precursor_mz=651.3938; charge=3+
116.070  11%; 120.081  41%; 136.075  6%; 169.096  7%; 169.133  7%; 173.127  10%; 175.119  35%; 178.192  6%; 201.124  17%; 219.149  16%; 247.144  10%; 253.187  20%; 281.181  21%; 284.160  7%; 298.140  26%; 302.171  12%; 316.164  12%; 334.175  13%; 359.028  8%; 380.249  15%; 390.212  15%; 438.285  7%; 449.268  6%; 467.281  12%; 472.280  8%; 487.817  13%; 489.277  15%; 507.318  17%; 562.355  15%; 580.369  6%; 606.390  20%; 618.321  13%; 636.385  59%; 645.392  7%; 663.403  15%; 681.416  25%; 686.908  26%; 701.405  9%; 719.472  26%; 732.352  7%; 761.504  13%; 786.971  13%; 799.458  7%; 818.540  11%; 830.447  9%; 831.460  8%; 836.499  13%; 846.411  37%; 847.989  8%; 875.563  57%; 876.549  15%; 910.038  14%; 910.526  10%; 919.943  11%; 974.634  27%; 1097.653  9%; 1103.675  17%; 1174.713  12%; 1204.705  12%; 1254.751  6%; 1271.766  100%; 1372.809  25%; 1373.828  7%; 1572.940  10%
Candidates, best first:
- [+32.0564]-TFVSITPAEVGVLVGK[+32.0564]DR [90%]
Mods: a deuterated dimethyl label on the N-terminus and a deuterated dimethyl label on K16
Elemental formula: C89H142[2H]8N22O26
Precursor error: +0.1 ppm
Matched intensity: 77%
Cleavages seen: 15 of 17
Organism: Mus musculus
Observed mass: 1951.160 Da
Residues the ladder does not order: G15-D17
Labelled peaks: 120.081 [imm(F)], 169.096 [int(PA)], 173.127 [int(SI-CO)], 175.119 [y1], 201.124 [int(SI)], 219.149 [int(FV-CO)], 247.144 [int(FV)], 253.187 [a2], 281.181 [b2], 284.160 [int(SIT-H2O)], 298.140 [int(PAE)], 302.171 [int(SIT)], 316.164 [int(FVS-H2O)], 334.175 [int(FVS)], 380.249 [b3], 438.285 [y8^2], 449.268 [b4-H2O], 467.281 [b4], 487.817 [y9^2], 507.318 [y4], 562.355 [b5-H2O], 580.369 [b5], 606.390 [y5], 636.385 [y12^2], 645.392 [prec-H2O^3], 663.403 [b6-H2O], 681.416 [b6], 686.908 [y13^2], 719.472 [y6], 786.971 [y15^2], 818.540 [y7], 836.499 [y16^2], 875.563 [y8], 910.038 [y17^2], 974.634 [y9], 1103.675 [y10], 1174.713 [y11], 1254.751 [y12-NH3], 1271.766 [y12], 1372.809 [y13], 1572.940 [y15]

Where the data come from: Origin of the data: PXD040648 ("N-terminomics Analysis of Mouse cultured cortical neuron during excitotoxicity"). The material is from Mus musculus. Conditions of this sample: strain: C57BL/6; material: primary cortical neurons (embryonic, 7 days in vitro); medium: neurobasal medium with B27; extract: N-terminal peptide enrichment (TAILS); fraction: fraction 2. Enzymatic digestion was performed using trypsin. Acquisition details: instrument LTQ Orbitrap, fragmentation HCD.